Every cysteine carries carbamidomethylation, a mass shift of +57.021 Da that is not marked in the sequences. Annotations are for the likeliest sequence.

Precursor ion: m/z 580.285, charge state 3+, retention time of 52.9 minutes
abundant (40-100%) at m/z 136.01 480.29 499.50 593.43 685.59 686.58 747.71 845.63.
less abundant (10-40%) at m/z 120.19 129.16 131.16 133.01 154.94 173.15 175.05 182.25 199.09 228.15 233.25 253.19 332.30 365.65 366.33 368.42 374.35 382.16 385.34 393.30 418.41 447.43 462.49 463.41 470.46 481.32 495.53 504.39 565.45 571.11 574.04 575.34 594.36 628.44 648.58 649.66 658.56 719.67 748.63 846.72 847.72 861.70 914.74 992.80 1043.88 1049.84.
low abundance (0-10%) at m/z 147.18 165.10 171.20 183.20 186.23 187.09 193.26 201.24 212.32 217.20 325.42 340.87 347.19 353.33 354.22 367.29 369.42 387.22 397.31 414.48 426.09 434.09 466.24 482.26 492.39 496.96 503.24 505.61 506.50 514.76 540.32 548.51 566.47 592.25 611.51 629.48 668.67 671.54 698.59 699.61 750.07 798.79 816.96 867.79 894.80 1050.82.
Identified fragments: 120.19 (Imm-F) | 253.19 (b(2)) | 366.33 (b(3)) | 367.29 (b(3) isotope) | 374.35 (b(7) 2+) | 385.34 (y(3)) | 480.29 (b(4)) | 481.32 (b(4) isotope) | 496.96 (y(8) 2+) | 499.50 (y(4)) | 574.04 (y(10) 2+) | 593.43 (b(5)) | 594.36 (b(5) isotope) | 611.51 (y(5)-NH3) | 628.44 (y(5)) | 685.59 (y(6)) | 686.58 (y(6) isotope) | 747.71 (b(7)) | 748.63 (b(7) isotope) | 845.63 (y(7)) | 846.72 (y(7) isotope) | 894.80 (b(8)) | 992.80 (y(8))
Possible peptides: {"DHINLPGFCGENPLR": "99%"}
PTMs: only the fixed ones; Monoisotopic mass: 1737.8257 Da; Matched intensity: 46%; Bonds covered: 10 of 14; Protein: Purine nucleoside phosphorylase (PNP, A0A8D2CDT2); Position in protein: 149-163; Organism: Sus scrofa; Neutral mass: 1737.833 Da

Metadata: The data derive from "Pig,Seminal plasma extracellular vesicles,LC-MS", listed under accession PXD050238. Biological source: Sus scrofa domesticus. Proteomics of seminal plasma extracellular vesicles from boars with extremely high or low sperm motility, to find protein biomarkers related to sperm motility. Twelve boars were studied, six per motility group. Recorded for this sample: strain: Yorkshire; material: seminal plasma extracellular vesicles; extract: ultracentrifugation-isolated vesicles, urea lysis, FASP trypsin digest. Digestion of the proteins employed trypsin. Instrument = Orbitrap Fusion; fragmentation = HCD. Fragments were measured at unit resolution, so match them within 0.5 m/z.